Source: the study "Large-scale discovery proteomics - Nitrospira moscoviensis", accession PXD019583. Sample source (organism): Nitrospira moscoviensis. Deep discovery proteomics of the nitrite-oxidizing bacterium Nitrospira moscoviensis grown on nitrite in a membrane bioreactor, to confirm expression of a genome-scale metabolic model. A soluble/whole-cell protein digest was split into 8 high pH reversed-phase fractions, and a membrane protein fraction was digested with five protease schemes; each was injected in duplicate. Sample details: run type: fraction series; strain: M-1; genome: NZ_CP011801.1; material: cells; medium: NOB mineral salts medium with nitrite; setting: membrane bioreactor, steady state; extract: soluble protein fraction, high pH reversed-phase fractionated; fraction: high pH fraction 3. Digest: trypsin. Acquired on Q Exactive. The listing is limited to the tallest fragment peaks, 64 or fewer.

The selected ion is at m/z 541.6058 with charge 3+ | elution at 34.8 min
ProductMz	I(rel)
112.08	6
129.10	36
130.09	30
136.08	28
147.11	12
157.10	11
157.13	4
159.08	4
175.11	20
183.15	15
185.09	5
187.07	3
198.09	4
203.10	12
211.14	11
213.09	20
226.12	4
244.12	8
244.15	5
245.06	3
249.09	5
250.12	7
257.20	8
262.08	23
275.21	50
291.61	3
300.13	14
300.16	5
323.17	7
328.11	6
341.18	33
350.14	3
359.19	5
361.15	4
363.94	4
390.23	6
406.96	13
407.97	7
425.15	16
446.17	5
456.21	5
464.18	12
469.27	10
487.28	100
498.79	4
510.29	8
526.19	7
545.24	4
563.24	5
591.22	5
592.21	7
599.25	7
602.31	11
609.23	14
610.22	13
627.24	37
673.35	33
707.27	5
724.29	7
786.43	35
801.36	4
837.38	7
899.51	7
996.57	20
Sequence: TTM(+15.99)NYPIIADPDKK
Est. probability: 0.99
Mods: oxidation on M3 | Formula: C71H115N17O24S | Theoretical neutral mass: 1621.8022 Da | Cleavages seen: 12 of 13 | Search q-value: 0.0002 | Protein: Peroxiredoxin (bcp3, A0A0K2GCR5) | Species: Nitrospira moscoviensis | Order not fixed by the main ion series: none
Peak identities: 129.10 [y1-H2O+], 130.09 [y1-NH3+], 136.08 [imm. Y], 147.11 [y1+], 159.08 [int(AD-CO)], 175.11 [a2+], 183.15 [int(PI-CO)], 185.09 [b2-H2O+], 187.07 [int(AD)], 203.10 [b2+], 211.14 [int(PI)], 213.09 [int(DP)], 249.09 [int(TM(+15.99))], 257.20 [y2-H2O+], 262.08 [int(M(+15.99)N)], 275.21 [y2+], 300.16 [int(IAD)], 328.11 [int(DPD)], 341.18 [int(PDK)], 350.14 [b3+], 390.23 [y3+], 425.15 [int(M(+15.99)NY)], 446.17 [b4-H2O+], 456.21 [int(DPDK)], 464.18 [b4+], 469.27 [y4-H2O+], 487.28 [y4+], 498.79 [y9++], 510.29 [int(PIIAD)], 526.19 [int(TM(+15.99)NY)], 563.24 [b5-CH4SO+], 599.25 [a5+], 602.31 [y5+], 609.23 [b5-H2O+], 610.22 [b5-NH3+], 627.24 [b5+], 673.35 [y6+], 707.27 [b6-NH3+], 724.29 [b6+], 786.43 [y7+], 837.38 [b7+], 899.51 [y8+], 996.57 [y9+]